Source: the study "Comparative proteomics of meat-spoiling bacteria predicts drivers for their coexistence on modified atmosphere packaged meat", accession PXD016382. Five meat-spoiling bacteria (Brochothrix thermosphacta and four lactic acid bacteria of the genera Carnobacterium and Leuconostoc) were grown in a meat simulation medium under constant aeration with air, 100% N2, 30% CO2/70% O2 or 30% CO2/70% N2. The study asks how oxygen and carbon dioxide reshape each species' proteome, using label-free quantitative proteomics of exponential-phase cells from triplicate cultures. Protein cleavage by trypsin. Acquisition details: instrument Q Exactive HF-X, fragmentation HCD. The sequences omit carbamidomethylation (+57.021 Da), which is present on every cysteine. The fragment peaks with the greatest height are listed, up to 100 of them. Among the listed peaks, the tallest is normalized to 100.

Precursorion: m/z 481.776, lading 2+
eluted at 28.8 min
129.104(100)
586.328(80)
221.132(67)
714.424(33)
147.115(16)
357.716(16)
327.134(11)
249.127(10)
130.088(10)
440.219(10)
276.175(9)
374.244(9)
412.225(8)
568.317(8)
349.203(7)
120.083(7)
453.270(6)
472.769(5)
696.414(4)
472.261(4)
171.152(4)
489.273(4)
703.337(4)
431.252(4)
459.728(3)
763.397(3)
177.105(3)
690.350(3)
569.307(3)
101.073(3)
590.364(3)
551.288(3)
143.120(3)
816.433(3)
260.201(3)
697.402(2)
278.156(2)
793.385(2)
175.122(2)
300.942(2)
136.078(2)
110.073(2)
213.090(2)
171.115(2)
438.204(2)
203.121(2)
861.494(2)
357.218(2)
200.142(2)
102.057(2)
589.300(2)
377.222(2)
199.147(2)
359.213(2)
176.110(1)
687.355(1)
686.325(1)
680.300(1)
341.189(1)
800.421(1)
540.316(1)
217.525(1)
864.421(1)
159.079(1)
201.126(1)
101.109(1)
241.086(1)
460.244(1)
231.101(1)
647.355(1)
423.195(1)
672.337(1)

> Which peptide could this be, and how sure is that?
TFKPDNIK, confident, 99%

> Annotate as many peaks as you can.
129.10 (y1-H2O) | 586.33 (y5) | 221.13 (a2) | 714.42 (y6) | 147.12 (y1) | 357.72 (y6(2+)) | 327.13 (internal PDN) | 249.13 (b2) | 130.09 (y1-NH3) | 440.22 (internal PDNI) | 276.18 (internal FK) | 374.24 (y3) | 568.32 (y5-H2O) | 349.20 (y6-NH3(2+)) | 120.08 (imm. F) | 472.77 (p-H2O(2+)) | 696.41 (y6-H2O) | 489.27 (y4) | 431.25 (y7(2+)) | 569.31 (y5-NH3) | 816.43 (b7) | 260.20 (y2) | 697.40 (y6-NH3) | 213.09 (internal PD) | 861.49 (y7) | 357.22 (y3-NH3) | 589.30 (b5) | 377.22 (b3) | 359.21 (b3-H2O) | 686.33 (b6-NH3) | 341.19 (internal KPD) | 101.11 (imm. K)